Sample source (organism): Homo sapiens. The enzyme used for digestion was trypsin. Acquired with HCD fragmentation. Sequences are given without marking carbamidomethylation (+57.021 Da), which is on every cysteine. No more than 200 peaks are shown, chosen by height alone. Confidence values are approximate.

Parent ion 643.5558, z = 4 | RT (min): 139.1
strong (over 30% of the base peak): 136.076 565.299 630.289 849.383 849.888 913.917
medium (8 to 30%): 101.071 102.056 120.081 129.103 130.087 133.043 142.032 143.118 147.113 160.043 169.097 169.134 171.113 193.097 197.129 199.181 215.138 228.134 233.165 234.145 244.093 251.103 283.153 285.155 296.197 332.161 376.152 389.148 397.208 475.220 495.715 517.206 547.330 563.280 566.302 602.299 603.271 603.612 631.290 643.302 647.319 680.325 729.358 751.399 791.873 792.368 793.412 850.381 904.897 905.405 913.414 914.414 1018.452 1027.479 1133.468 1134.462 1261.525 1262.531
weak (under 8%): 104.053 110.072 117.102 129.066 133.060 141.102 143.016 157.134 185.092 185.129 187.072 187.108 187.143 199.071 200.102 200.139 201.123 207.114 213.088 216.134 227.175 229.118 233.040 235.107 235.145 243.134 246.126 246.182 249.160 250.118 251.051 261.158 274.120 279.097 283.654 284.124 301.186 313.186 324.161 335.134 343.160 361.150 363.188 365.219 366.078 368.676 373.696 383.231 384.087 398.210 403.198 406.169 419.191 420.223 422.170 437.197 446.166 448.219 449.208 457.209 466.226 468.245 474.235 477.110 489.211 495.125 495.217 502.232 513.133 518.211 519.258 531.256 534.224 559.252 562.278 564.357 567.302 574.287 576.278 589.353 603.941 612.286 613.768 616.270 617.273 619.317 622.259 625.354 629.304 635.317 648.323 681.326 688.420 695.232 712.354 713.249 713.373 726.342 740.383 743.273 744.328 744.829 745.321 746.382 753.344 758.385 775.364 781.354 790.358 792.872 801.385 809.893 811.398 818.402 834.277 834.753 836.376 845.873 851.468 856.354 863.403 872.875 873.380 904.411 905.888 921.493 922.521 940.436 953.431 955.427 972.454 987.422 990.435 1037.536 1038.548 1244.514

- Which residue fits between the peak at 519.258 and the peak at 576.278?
  Spacing 57.020 -> glycine (G), residue mass 57.021.

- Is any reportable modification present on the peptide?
  No, none.

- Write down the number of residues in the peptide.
  Residue count: 23.

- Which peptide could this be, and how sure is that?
  * LGNYAGAVQDCERAICIDPAYSK, 0.99

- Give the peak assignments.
  565.299 -> y5+; 136.076 -> immonium Y; 630.289 -> b7-NH3+; 913.917 -> y15++ 13C; 849.383 -> y14++; 849.888 -> y14++ 13C; 566.302 -> y5+ 13C; 913.414 -> y15++; 147.113 -> y1+; 234.145 -> y2+; 129.103 -> y1-H2O+; 680.325 -> y6+; 397.208 -> y3+; 905.405 -> y15-NH3++ 13C; 283.153 -> y5++; 791.873 -> y13++; 389.148 -> internal-CID; 133.043 -> immonium C(cam); 251.103 -> internal-YS; 647.319 -> b7+; 1261.525 -> b12-NH3+; 169.097 -> internal-PA; 904.897 -> y15-NH3++; 792.368 -> y13++ 13C; 143.118 -> a2+; 130.087 -> y1-NH3+; 285.155 -> b3+; 914.414 -> y15++ 13C2; 101.071 -> immonium Q; 244.093 -> internal-QD; 102.056 -> immonium E; 631.290 -> b7-NH3+ 13C; 228.134 -> internal-VQ; 793.412 -> y7+; 1262.531 -> b12-NH3+ 13C; 171.113 -> b2+; 729.358 -> b8-NH3+; 332.161 -> internal-PAY; 576.278 -> b6+; 201.123 -> internal-ID-CO; 648.323 -> b7+ 13C; 953.431 -> y8+; 129.066 -> internal-AG; 792.872 -> y13++ 13C2; 157.134 -> internal-AI-CO; 420.223 -> a4+; 284.124 -> internal-DPA; 419.191 -> internal-PAYS; 213.088 -> internal-DP; 468.245 -> y4+; 753.344 -> b14++; 629.304 -> b7-H2O+; 246.126 -> internal-IC-CO; 559.252 -> b6-NH3+; 216.134 -> y2-H2O+; 229.118 -> internal-ID; 398.210 -> y3+ 13C; 335.134 -> internal-GNY; 235.107 -> internal-YA; 519.258 -> b5+; 746.382 -> b8+; 343.160 -> internal-VQD; 185.129 -> internal-AI; 200.102 -> internal-AGA; 904.411 -> y15-H2O++; 141.102 -> internal-PA-CO; 809.893 -> b15++; 283.654 -> y5++ 13C; 207.114 -> internal-YA-CO; 681.326 -> y6+ 13C; 619.317 -> a7+; 274.120 -> internal-IC; 567.302 -> y5+ 13C2; 448.219 -> b4+; 502.232 -> b5-NH3+; 406.169 -> internal-GNYA; 200.139 -> internal-VQ-CO; 185.092 -> internal-DP-CO

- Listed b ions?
  b2, b3, b4, b5, b6, b7, b8, b14 and b15.

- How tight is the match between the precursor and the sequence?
  The theoretical m/z is 643.5546, which gives an error of +1.8 ppm.

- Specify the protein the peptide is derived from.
  Small glutamine-rich tetratricopeptide repeat-containing protein alpha (SGTA, O43765), residues 138 to 160.

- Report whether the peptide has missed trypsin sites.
  After R13; 1 in total.